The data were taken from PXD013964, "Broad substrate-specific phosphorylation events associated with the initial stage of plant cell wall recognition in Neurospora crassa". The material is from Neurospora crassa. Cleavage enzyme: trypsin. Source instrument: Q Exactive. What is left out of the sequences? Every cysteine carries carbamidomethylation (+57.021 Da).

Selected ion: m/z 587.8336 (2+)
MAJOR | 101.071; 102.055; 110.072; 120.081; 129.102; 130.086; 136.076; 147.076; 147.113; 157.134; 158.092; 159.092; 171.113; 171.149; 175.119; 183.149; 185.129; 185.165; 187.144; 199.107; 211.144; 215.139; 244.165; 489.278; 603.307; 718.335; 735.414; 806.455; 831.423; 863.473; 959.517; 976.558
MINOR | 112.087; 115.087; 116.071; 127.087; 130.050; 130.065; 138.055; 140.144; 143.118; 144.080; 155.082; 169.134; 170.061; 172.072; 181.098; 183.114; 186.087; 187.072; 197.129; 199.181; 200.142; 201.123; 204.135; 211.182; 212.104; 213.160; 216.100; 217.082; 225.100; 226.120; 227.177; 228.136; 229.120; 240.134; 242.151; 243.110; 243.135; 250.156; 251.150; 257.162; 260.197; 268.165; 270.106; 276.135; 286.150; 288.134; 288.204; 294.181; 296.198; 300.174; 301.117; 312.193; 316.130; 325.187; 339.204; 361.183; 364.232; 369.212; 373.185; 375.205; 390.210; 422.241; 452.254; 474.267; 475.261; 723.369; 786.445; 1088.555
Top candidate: TPLGAFVVSQR 99%
PTMs: none; Formula: C53H87N15O15; Precursor error: +1.7 ppm; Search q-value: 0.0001; Source protein: Ribosome assembly protein Noc2 (NCU02066, Q7SEZ7); Residues: 703-713; Observed mass: 1173.653 Da
Peak identities:
m/z 175.119: y1
m/z 390.210: y3
m/z 489.278: y4
m/z 735.414: y6
m/z 806.455: y7
m/z 863.473: y8
m/z 976.558: y9
m/z 199.107: b2
m/z 312.193: b3
m/z 369.212: b4
m/z 158.092: y1-NH3
m/z 286.150: y2-NH3
m/z 373.185: y3-NH3
m/z 181.098: b2-H2O
m/z 294.181: b3-H2O
m/z 422.241: b5-H2O
m/z 171.113: a2
m/z 242.151: int LGA
m/z 268.165: int PLG
m/z 276.135: int GAF
m/z 339.204: int PLGA
m/z 375.205: int GAFV
m/z 101.071: imm(Q)
m/z 112.087: imm(R-NH3)
m/z 120.081: imm(F)